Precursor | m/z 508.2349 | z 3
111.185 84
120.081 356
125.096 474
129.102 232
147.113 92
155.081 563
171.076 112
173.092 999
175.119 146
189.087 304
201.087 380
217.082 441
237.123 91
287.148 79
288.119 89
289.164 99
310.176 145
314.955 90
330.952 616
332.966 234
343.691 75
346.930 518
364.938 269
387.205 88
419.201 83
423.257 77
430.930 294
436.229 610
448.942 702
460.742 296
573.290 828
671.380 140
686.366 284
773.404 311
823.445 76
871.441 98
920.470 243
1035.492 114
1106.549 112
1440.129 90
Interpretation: AESEADFSIHFNR
Probability correct: 99%
Alternative assignments: none found
Mods: none; Monoisotopic mass: 1521.6848 Da; Precursor mass error: -1.3 ppm; Residues the ladder does not order: A1-E2
Identified fragments:
120.08 → imm F
173.09 → a2
175.12 → y1
189.09 → internal ES-CO
201.09 → b2
217.08 → internal ES
287.15 → y4^2
288.12 → b3
289.16 → y2
343.69 → y5^2
387.21 → y6^2
419.20 → y3-NH3
436.23 → y3
460.74 → y7^2
573.29 → y4
686.37 → y5
773.40 → y6
920.47 → y7
1035.49 → y8
1106.55 → y9

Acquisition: Sample: Homo sapiens. Ion dissociation was performed by HCD.